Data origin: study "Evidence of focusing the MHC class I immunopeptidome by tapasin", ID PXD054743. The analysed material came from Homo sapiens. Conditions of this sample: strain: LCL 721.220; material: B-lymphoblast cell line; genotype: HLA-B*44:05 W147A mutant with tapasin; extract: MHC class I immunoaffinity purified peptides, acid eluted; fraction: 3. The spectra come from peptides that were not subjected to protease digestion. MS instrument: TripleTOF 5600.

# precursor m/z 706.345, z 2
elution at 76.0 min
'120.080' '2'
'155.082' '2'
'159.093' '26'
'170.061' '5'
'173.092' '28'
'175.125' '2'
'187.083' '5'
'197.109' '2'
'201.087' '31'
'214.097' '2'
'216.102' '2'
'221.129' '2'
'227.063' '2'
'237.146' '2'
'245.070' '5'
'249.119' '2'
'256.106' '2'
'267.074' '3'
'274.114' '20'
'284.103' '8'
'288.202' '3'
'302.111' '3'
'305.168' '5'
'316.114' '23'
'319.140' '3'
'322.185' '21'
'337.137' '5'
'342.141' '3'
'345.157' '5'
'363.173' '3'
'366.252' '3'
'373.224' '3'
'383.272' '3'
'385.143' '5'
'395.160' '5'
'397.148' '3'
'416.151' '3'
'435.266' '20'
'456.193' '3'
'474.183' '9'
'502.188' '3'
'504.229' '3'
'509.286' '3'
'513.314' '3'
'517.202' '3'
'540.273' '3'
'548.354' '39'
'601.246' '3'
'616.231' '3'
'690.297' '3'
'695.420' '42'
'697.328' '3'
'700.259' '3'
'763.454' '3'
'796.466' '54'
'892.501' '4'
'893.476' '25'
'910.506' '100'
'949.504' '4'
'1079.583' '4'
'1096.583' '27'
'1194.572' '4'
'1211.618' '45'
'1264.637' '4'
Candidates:
- AEDWNTFLLRF - good
Calculated monoisotopic mass: 1410.6932 Da | Matched intensity: 80% | Bond coverage: 8 of 10 | Species: Homo sapiens | Precursor neutral mass: 1410.675 Da | Order not fixed by the main ion series: A1-E2, R10-F11
Peak assignments: imm. F at 120.080 | imm. W at 159.093 | a2 at 173.092 | b2 at 201.087 | TF-28 internal at 221.129 | TF internal at 249.119 | DW-28 internal at 274.114 | DW internal at 302.111 | b3 at 316.114 | y2 at 322.185 | LLR internal at 383.272 | DWN internal at 416.151 | y3 at 435.266 | b4 at 502.188 | DWNT internal at 517.202 | y8-17^2 at 540.273 | y4 at 548.354 | b5 at 616.231 | y5 at 695.420 | b6-17 at 700.259 | y6 at 796.466 | y7-18 at 892.501 | y7-17 at 893.476 | y7 at 910.506 | y8 at 1096.583 | y9-17 at 1194.572 | y9 at 1211.618